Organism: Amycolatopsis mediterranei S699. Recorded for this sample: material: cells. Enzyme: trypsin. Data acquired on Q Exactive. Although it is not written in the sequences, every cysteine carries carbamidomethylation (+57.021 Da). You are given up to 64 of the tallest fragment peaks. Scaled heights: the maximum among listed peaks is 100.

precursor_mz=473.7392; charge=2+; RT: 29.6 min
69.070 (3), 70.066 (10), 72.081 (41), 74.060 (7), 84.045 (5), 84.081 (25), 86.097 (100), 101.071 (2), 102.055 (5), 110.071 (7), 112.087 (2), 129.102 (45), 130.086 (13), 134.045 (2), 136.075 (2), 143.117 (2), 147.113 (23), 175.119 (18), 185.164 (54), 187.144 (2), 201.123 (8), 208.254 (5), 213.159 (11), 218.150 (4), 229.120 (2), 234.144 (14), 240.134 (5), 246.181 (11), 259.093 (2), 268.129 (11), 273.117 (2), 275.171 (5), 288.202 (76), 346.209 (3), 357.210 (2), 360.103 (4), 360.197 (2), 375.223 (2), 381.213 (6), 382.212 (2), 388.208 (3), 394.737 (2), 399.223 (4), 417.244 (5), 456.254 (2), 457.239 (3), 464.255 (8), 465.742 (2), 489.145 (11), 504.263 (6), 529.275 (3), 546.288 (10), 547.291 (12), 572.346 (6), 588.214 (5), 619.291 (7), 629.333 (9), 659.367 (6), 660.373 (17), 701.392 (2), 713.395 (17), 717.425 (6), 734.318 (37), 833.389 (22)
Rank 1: IVDDEEVK
Probability: 99%
Not ruled out: n/a
Chemical formula: C40H67N9O17 | Calculated mass: 945.4655 Da | Precursor error: -1.7 ppm | Intensity explained: 58% | Precursor neutral mass: 945.464 Da | Stretches of unproven order: none
Peak labels: immonium V at 72.081, immonium E-H2O at 84.045, immonium K-NH3 at 84.081, immonium L/I at 86.097, immonium E at 102.055, y1-H2O at 129.102, y1-NH3 at 130.086, y1 at 147.113, a2 at 185.164, int. EV-CO at 201.123, b2 at 213.159, int. EV at 229.120, y2 at 246.181, int. EE at 259.093, y3-H2O at 357.210, int. DDE at 360.103, y3 at 375.223, int. DDEE at 489.145, y4 at 504.263, y5 at 619.291, y6 at 734.318, y7 at 833.389